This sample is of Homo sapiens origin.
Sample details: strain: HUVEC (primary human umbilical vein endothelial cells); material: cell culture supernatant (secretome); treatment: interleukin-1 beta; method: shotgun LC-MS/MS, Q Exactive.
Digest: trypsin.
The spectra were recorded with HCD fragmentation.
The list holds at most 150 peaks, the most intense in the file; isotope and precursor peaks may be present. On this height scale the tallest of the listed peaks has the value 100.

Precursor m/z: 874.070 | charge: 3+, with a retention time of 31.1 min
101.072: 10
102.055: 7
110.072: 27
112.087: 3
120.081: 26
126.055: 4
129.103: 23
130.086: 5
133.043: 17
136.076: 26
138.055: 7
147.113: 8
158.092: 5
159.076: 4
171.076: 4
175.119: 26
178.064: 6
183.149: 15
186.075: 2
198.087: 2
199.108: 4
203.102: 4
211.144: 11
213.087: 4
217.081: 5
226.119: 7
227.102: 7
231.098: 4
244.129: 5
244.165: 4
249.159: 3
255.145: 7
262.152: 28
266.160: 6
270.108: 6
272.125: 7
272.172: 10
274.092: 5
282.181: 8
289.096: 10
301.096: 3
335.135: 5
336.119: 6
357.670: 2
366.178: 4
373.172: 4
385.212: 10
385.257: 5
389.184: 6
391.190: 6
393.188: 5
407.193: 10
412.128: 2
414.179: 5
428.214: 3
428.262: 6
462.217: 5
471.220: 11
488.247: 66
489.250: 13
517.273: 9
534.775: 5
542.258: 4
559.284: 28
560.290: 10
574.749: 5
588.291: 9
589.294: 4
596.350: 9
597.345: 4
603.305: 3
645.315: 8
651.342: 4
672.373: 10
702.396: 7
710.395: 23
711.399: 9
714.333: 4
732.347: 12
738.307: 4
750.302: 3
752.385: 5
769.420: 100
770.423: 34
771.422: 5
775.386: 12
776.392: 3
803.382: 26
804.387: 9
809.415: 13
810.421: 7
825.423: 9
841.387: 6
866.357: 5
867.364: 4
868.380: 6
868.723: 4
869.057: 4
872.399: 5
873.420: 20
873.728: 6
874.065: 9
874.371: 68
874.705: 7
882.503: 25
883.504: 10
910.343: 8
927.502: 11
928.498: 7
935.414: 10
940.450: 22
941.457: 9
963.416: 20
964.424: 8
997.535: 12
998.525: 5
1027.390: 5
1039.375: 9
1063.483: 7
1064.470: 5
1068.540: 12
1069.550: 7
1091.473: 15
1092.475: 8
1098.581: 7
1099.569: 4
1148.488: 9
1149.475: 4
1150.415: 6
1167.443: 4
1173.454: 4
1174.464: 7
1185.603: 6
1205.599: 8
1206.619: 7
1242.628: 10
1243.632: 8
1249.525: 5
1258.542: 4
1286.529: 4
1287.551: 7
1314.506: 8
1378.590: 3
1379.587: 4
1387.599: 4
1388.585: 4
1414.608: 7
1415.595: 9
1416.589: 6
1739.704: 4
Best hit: RLSAC(cam)GSAC(cam)QGTEGSTDLPLAPESR
Est. probability: 90%
Mods: carbamidomethylation on C5 and carbamidomethylation on C9
Share of listed intensity explained: 51%
Cleavages seen: 20 of 24
From protein: Angiopoietin-related protein 4 (ANGPTL4, Q9BY76)
Protein positions: 72-96
Order not fixed by the main ion series: R1-A4, T12-E13
Assigned peaks:
101.072 imm. Q
102.055 imm. E
112.087 imm. R-NH3
133.043 imm. C(cam)
158.092 y1-NH3+
159.076 internal SA
175.119 y1+
183.149 internal LP-CO
199.108 internal PE-CO
203.102 internal TE-CO
211.144 internal LP
213.087 internal TE-H2O
217.081 internal TD
227.102 internal PE
231.098 internal TE
262.152 y2+
282.181 internal PLA
289.096 internal C(cam)Q
357.670 b7-H2O++
385.212 y7++
391.190 y3+
393.188 b8-H2O++
428.262 b4+
471.220 y4-NH3+
488.247 y4+
489.250 y4+ M+1
542.258 y5-NH3+
559.284 y5+
560.290 y5+ M+1
574.749 b11++
588.291 b5+
589.294 b5+ M+1
645.315 b6+
672.373 y6+
714.333 b7-H2O+
732.347 b7+
752.385 y7-NH3+
769.420 y7+
770.423 y7+ M+1
771.422 y7+ M+2
775.386 a8+
776.392 a8+ M+1
803.382 b8+
804.387 b8+ M+1
882.503 y8+
883.504 y8+ M+1
935.414 a9+
963.416 b9+
964.424 b9+ M+1
997.535 y9+
1063.483 a10+
1091.473 b10+
1092.475 b10+ M+1
1098.581 y10+
1148.488 b11+
1185.603 y11+
1242.628 y12+
1243.632 y12+ M+1
1378.590 b13+
1379.587 b13+ M+1